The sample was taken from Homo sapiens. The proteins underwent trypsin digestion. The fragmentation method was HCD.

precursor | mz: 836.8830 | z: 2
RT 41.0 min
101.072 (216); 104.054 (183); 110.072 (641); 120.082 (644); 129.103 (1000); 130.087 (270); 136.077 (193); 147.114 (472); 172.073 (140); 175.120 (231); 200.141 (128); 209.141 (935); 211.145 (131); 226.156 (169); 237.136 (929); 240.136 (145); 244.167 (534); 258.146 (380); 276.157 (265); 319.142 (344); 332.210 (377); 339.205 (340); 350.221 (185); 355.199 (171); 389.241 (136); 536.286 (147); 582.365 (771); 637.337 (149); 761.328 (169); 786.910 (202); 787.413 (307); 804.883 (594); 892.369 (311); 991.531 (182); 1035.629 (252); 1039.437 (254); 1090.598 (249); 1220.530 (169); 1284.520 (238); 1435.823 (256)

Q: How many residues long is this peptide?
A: 13 residues long.

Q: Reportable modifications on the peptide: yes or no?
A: Yes, the peptide bears oxidation on M1.

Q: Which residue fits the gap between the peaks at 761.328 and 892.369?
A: A residue mass of 131.040, that of methionine (M), matches the observed gap of 131.041.

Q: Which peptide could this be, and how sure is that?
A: M[Oxidation]DRNVEMFMNIEK
Match probability: 95%

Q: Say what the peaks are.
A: {"104.054": "Imm-M", "120.082": "Imm-F", "129.103": "y1-H2O", "130.087": "y1-NH3", "147.114": "y1", "258.146": "y2-H2O", "276.157": "y2", "389.241": "y3", "761.328": "b6", "804.883": "parent-CH4SO++", "892.369": "b7", "1039.437": "b8", "1220.530": "b10-CH4SO", "1284.520": "b10"}

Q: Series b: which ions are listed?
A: b6, b7, b8 and b10.

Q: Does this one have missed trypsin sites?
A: The missed-cleavage count is 1, with no cut after R3.

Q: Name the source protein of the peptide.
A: SWI/SNF complex subunit SMARCC1 (SMARCC1, Q92922), residues 145 to 157.